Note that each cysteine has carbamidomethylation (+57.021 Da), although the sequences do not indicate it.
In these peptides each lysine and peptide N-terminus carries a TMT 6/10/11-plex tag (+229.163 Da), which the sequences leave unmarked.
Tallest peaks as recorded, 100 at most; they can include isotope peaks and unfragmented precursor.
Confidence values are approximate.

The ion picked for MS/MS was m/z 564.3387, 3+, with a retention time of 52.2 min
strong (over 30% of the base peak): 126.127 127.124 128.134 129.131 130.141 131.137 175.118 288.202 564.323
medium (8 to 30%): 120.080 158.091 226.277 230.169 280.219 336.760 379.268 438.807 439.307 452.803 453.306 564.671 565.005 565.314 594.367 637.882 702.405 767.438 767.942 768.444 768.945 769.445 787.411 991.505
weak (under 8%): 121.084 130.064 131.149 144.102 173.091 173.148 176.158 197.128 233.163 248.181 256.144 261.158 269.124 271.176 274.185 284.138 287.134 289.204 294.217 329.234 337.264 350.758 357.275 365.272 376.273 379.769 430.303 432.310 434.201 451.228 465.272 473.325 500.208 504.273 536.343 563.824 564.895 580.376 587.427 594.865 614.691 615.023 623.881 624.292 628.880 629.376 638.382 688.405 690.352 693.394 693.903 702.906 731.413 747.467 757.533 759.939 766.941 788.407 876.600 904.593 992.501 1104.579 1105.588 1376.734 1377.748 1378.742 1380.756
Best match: KIGFPWSEIR (confidence 99%)
Elemental formula: C75[13C]8H129N17[15N]2O18; Calculated mass: 1689.9972 Da; Backbone bonds with an ion: 9 of 9; Order not fixed by the main ion series: none
Explained peaks:
y1 +R: 175.118
y2 +I: 288.202
y4 +SE: 504.273
y5 +W: 690.352
y6 +P: 787.411
y8 +GF: 991.505
y9 +I: 1104.579
b1 +K: 587.427
b1²⁺: 294.217
b2²⁺ +I: 350.758
b3 +G: 757.533
b3²⁺: 379.268
b4 +F: 904.593
b4²⁺: 452.803
b6²⁺ +PW: 594.367
b7²⁺ +S: 637.882
b8²⁺ +E: 702.405
y1-NH3: 158.091
y2-NH3: 271.176
b7-H2O²⁺: 628.880
b8-H2O²⁺: 693.394
a4: 876.600
int PW-CO: 256.144
int PW: 284.138
int PWSE: 500.208
F immonium: 120.080
whole tag: 230.169
reporter: 126.127
reporter: 127.124
reporter: 128.134
reporter: 129.131
reporter: 130.141
reporter: 131.137
reporter: 131.149
F immonium 13C: 121.084
y2 13C: 289.204
b3²⁺ 13C: 379.769
b4²⁺ 13C: 453.306
b6²⁺ 13C: 594.865
b7-H2O²⁺ 13C: 629.376
b7²⁺ 13C: 638.382
b8²⁺ 13C: 702.906
y8 13C: 992.501
y9 13C: 1105.588

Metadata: This sample is of Homo sapiens origin. Sample conditions: strain: SaOS-2; material: osteosarcoma cells; tmt mix: MST4 overexpression and empty vector control, three replicates each. Digestion of the proteins employed trypsin. Fragmentation: HCD; instrument: Orbitrap Fusion.